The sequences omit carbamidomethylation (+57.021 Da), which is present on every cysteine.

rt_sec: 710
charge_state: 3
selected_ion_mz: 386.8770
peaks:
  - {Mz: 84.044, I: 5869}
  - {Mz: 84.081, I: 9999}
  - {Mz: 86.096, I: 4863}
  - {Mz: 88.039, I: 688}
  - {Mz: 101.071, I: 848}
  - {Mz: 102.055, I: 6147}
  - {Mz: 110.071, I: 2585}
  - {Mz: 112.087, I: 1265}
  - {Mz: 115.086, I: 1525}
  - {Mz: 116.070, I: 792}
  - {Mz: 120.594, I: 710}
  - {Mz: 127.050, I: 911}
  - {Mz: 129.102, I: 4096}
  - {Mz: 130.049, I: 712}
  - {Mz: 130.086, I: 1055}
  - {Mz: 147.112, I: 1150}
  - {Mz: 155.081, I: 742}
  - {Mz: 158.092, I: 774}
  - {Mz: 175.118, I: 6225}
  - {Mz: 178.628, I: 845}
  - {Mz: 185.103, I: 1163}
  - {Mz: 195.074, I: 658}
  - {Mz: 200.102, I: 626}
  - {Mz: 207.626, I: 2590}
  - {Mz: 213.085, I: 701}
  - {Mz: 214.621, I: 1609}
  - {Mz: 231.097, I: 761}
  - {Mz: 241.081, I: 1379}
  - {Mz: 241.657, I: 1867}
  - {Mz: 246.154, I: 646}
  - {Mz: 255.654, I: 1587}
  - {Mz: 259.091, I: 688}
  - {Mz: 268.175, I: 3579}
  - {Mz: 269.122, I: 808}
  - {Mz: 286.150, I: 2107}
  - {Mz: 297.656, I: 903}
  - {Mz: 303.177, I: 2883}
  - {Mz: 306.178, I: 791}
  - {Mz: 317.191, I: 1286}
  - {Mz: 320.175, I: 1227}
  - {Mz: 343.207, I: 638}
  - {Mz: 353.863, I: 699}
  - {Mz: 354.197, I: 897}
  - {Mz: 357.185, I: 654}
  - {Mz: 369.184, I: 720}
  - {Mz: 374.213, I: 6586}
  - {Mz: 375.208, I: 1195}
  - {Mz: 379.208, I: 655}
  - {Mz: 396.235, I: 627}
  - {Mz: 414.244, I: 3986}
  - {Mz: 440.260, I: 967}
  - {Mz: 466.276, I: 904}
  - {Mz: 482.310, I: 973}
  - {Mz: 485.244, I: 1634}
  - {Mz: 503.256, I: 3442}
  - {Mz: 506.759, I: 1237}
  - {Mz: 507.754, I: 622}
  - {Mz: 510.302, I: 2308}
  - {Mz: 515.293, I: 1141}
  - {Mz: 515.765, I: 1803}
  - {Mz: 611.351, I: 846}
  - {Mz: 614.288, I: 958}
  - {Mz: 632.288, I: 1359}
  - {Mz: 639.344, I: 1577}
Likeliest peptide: KRLEEEAQR
Probability: 0.98
Next best: n/a
Modified residues: none; Chemical formula: C47H83N17O17; Monoisotopic mass: 1157.6153 Da; Error: -5.3 ppm; Bonds covered: 5 of 8; Stretches of unproven order: R2-E5
Annotation: E-H2O immonium (84.044), K-NH3 immonium (84.081), L/I immonium (86.096), Q immonium (101.071), E immonium (102.055), R-NH3 immonium (112.087), y1-NH3 (158.092), y1 (175.118), b4-NH3++ (255.654), b2-NH3 (268.175), y2-NH3 (286.150), y2 (303.177), b5-NH3++ (320.175), y3-NH3 (357.185), y3 (374.213), y4-H2O (485.244), y4 (503.256), y8-H2O++ (506.759), b4-NH3 (510.302), y8++ (515.765), y5-H2O (614.288), b5-NH3 (639.344)

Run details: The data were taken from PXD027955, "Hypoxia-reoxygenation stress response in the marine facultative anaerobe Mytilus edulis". The material is from Mytilus edulis. Sample details: material: digestive gland mitochondria; extract: phosphoprotein enrichment; treatment: normoxic control. Protein cleavage by trypsin. Acquisition was done on Q Exactive.